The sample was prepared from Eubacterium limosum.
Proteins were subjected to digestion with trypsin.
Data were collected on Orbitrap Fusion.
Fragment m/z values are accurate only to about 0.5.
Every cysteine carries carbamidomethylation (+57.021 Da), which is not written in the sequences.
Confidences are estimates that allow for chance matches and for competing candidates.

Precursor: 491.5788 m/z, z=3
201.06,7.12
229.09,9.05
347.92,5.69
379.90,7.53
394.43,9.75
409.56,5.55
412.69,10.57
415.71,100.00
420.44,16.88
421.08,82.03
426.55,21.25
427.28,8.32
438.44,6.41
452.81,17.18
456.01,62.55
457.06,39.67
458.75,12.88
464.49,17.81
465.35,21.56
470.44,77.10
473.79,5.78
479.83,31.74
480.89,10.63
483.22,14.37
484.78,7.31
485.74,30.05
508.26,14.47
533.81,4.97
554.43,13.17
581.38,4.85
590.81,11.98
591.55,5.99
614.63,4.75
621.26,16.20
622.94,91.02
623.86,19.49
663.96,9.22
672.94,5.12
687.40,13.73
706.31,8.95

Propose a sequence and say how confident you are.
VEHDYAHITLM[+15.9949]K (secure)

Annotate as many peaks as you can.
y_4 508.26, y_5 621.26, y_6++ 379.90, y_9++ 554.43, y_10++ 622.94, y_11++ 687.40, y_11+++ 458.75, b_2 229.09, b_7++ 426.55, b_8++ 483.22, b_9++ 533.81, b_11++ 663.96, b_10-H2O++ 581.38, a_2 201.06, y_10+++ or y_7++ 415.71, parent-H2O+++ 485.74

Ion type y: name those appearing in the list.
y4, y5, y6, y9, y10 and y11.

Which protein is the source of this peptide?
Carbon monoxide dehydrogenase (cooS, A0AAC9W304), residues 457 to 468; it is shared, with other genes numbering 1.